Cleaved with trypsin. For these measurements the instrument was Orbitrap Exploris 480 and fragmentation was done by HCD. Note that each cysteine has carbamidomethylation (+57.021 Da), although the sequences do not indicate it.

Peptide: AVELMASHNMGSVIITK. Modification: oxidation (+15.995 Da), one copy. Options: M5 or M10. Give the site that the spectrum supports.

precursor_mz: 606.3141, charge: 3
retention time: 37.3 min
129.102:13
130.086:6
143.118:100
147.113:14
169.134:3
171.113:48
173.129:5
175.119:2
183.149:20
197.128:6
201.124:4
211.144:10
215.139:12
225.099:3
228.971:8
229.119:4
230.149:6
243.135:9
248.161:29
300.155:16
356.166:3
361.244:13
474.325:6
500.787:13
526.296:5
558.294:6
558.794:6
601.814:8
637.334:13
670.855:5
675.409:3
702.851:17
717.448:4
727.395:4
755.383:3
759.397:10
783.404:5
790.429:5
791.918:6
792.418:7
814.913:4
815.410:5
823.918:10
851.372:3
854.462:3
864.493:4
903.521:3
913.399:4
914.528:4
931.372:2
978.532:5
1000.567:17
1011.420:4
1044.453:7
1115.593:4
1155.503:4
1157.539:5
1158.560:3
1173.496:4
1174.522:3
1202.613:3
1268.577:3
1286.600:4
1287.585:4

The site that agrees with y10²⁺ at 558.294, y11²⁺ at 601.814 and y12²⁺ at 637.334 is M10 and not M5. The location is M10: AVELMASHNM[Oxidation]GSVIITK.

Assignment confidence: 99%
Annotation: y1 147.113 | y2 248.161 | y3 361.244 | y4 474.325 | y7 717.448 | y8 864.493 | y9 978.532 | y10 1115.593 | y10²⁺ 558.294 | y11 1202.613 | y11²⁺ 601.814 | y12²⁺ 637.334 | y13²⁺ 702.851 | y14²⁺ 759.397 | y15²⁺ 823.918 | b2 171.113 | b3 300.155 | y1-H2O 129.102 | y1-NH3 130.086 | y2-H2O 230.149 | y9-CH4SO 914.528 | y10-CH4SO²⁺ 526.296 | y13-CH4SO²⁺ 670.855 | y14-CH4SO²⁺ 727.395 | y15-CH4SO²⁺ 791.918 | y15-H2O²⁺ 814.913 | y15-NH3²⁺ 815.410 | a2 143.118 | internal IT-H2O 197.128 | internal VE-CO 201.124 | internal IT 215.139 | internal SH 225.099 | internal VE 229.119 | internal EL 243.135 | y10²⁺ iso1 558.794 | y15-CH4SO²⁺ iso1 792.418